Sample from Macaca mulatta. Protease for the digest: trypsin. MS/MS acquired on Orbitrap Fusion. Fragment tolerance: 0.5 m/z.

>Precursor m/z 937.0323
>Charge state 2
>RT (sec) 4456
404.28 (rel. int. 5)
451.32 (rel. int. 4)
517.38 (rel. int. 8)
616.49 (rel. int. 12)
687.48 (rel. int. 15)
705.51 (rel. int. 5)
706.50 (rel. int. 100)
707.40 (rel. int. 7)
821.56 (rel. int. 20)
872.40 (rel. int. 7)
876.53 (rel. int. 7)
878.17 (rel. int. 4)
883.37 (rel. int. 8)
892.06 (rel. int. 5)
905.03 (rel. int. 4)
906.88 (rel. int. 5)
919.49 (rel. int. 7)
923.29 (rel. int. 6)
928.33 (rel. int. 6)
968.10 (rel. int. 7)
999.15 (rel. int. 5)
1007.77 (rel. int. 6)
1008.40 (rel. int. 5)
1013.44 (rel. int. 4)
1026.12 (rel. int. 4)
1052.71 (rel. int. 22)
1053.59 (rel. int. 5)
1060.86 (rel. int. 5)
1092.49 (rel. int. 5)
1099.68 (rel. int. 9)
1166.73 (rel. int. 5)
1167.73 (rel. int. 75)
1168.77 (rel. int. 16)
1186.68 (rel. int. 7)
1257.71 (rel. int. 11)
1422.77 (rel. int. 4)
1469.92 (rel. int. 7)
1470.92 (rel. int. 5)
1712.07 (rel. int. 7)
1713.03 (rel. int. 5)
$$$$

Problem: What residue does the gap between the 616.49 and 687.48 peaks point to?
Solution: The match is alanine (A): gap 70.99, residue mass 71.04.

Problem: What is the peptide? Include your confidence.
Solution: {"[+304.2071]-VLVASYDDPGTK[+304.2071]": 0.99}

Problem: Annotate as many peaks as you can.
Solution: 451.32 -> y1, 706.50 -> y4, 821.56 -> y5, 1099.68 -> y7, 1186.68 -> y8, 1257.71 -> y9, 1469.92 -> y11, 404.28 -> b1, 517.38 -> b2, 616.49 -> b3, 687.48 -> b4, 1052.71 -> b7, 1167.73 -> b8, 1422.77 -> b11, 928.33 -> prec-H2O 2+, 707.40 -> y4 iso1, 1053.59 -> b7 iso1, 1168.77 -> b8 iso1, 1470.92 -> y11 iso1